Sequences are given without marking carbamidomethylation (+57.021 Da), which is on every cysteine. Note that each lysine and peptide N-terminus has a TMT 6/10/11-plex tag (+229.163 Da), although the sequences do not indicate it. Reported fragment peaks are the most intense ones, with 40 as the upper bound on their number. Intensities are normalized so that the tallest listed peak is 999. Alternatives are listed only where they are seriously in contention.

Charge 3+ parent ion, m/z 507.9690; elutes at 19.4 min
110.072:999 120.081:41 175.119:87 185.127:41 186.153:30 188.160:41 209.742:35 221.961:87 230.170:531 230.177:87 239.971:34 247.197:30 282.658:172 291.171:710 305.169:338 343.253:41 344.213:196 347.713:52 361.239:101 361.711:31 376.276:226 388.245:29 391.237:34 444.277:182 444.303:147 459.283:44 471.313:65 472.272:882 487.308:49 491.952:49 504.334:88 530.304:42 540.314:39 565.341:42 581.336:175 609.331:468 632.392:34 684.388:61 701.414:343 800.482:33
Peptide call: NQHLVS(-h2o)QQK
Probability: 0.90
Modified residues: dehydration on S6
Bonds covered: 8 of 8
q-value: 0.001
Order not shown by the fragments: none
Fragment matches:
110.072 999 Imm-H
120.081 41 unknown
175.119 87 unknown
185.127 41 unknown
186.153 30 unknown
188.160 41 unknown
209.742 35 unknown
221.961 87 unknown
230.170 531 whole tag
230.177 87 unknown
239.971 34 unknown
247.197 30 unknown
282.658 172 unknown
291.171 710 unknown
305.169 338 b3++
343.253 41 unknown
344.213 196 b1
347.713 52 unknown
361.239 101 unknown
361.711 31 b4++
376.276 226 y1
388.245 29 unknown
391.237 34 unknown
444.277 182 a2
444.303 147 unknown
459.283 44 unknown
471.313 65 unknown
472.272 882 b2
487.308 49 y2-NH3
491.952 49 unknown
504.334 88 y2
530.304 42 unknown
540.314 39 unknown
565.341 42 unknown
581.336 175 a3
609.331 468 b3
632.392 34 y3
684.388 61 y4-NH3
701.414 343 y4
800.482 33 y5

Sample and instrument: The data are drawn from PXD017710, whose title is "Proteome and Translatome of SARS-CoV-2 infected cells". The material is from Homo sapiens. Digestion: trypsin. Setup: Q Exactive HF, HCD.